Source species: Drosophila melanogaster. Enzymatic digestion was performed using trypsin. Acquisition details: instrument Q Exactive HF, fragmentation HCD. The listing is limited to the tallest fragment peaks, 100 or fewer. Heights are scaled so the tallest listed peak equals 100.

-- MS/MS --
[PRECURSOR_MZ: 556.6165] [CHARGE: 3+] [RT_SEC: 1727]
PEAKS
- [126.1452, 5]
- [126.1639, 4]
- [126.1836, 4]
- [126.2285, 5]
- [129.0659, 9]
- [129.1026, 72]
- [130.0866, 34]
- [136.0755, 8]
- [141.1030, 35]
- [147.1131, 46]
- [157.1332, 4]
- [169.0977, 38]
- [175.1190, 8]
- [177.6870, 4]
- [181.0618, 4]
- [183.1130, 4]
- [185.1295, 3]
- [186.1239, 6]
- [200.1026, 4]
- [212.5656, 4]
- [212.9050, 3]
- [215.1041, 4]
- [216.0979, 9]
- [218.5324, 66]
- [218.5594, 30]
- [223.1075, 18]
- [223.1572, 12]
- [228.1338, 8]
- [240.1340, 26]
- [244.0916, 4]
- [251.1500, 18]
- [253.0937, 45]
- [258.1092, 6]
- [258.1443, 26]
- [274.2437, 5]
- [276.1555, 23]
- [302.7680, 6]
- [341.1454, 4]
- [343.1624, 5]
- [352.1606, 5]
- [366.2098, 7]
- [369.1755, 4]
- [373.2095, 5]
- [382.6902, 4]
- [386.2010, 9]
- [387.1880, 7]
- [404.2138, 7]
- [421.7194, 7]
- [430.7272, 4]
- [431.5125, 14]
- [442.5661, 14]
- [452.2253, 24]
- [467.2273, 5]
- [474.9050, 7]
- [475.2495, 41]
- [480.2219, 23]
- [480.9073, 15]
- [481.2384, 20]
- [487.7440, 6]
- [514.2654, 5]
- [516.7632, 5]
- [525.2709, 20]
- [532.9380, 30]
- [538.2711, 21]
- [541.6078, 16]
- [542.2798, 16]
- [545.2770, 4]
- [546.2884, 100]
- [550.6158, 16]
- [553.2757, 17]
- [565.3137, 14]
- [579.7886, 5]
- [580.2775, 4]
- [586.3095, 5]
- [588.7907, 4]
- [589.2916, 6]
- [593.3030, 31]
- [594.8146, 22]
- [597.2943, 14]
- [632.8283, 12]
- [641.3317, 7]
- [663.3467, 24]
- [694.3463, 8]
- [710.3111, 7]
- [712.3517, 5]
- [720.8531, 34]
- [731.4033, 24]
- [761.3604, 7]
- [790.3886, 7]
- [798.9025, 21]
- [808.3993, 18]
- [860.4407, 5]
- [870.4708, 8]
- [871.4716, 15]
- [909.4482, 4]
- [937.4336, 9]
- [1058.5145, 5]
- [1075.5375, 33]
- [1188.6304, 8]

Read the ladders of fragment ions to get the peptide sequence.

Converting the precursor at m/z 556.6165 (3+) to neutral mass gives 1666.828 Da.

y-ion ladder, read starting at the C-terminus, from H2O plus a proton (19.018):
y1 147.1131: +128.0953 = K
y2 276.1555: +129.0424 = E
y3 404.2138: +128.0583 = Q
y4 475.2495: +71.0357 = A
y5 546.2884: +71.0389 = A
y6 731.4033: +185.1149 = K(+57.02)
y7 860.4407: +129.0374 = E
y9 1075.5375: +215.0968 = a gap (could be N + T, or Q + S, in either order)
y10 1188.6304: +113.0929 = L/I
Step from the final y ion to the whole peptide (MH+): 479.20 = a gap of unknown composition

b ladder (N-terminus first), start = proton (1.007):
b(n) 129.0659: +128.0586 = a gap (could be Q, or A + G, in either order)
b(n) 228.1338: +99.0679 = V
b(n) 343.1624: +115.0286 = D
b(n) 480.2219: +137.0595 = H
b(n) 593.3030: +113.0811 = L/I
b(n) 694.3463: +101.0433 = T
b(n) 808.3993: +114.0530 = N
b(n) 937.4336: +129.0343 = E

That gives {128.0586}VDHLTNEK(cam)AAQEK; these steps do not settle the rest. L is written for L/I.

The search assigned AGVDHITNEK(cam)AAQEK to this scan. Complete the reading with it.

128.0586: AG, 128.059 by calculation
The peptide's calculated mass is 1666.827 Da.

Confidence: very likely
Ion assignments: [(147.1131, "y1"), (276.1555, "y2"), (404.2138, "y3"), (475.2495, "y4"), (546.2884, "y5"), (731.4033, "y6"), (366.2098, "y6 2+"), (860.4407, "y7"), (430.7272, "y7 2+"), (487.7440, "y8 2+"), (1075.5375, "y9"), (538.2711, "y9 2+"), (1188.6304, "y10"), (594.8146, "y10 2+"), (663.3467, "y11 2+"), (720.8531, "y12 2+"), (480.9073, "y12 3+"), (798.9025, "y14 2+"), (532.9380, "y14 3+"), (129.0659, "b2"), (228.1338, "b3"), (343.1624, "b4"), (480.2219, "b5"), (593.3030, "b6"), (694.3463, "b7"), (808.3993, "b8"), (937.4336, "b9"), (597.2943, "b11 2+"), (632.8283, "b12 2+"), (761.3604, "b14 2+"), (129.1026, "y1-H2O"), (130.0866, "y1-NH3"), (258.1443, "y2-H2O"), (386.2010, "y3-H2O"), (387.1880, "y3-NH3"), (421.7194, "y7-H2O 2+"), (1058.5145, "y9-NH3"), (586.3095, "y10-NH3 2+"), (712.3517, "y12-NH3 2+"), (790.3886, "b8-H2O"), (553.2757, "b10-NH3 2+"), (588.7907, "b11-NH3 2+"), (452.2253, "a5"), (909.4482, "a9"), (550.6158, "parent-H2O 3+"), (200.1026, "internal AQ"), (215.1041, "internal VD"), (216.0979, "internal TN"), (223.1572, "internal HI-CO"), (244.0916, "internal NE"), (251.1500, "internal HI"), (253.0937, "internal DH"), (258.1092, "internal QE"), (352.1606, "internal VDH"), (467.2273, "internal DHIT"), (481.2384, "y12 3+ M+1"), (589.2916, "b11-NH3 2+ M+1")]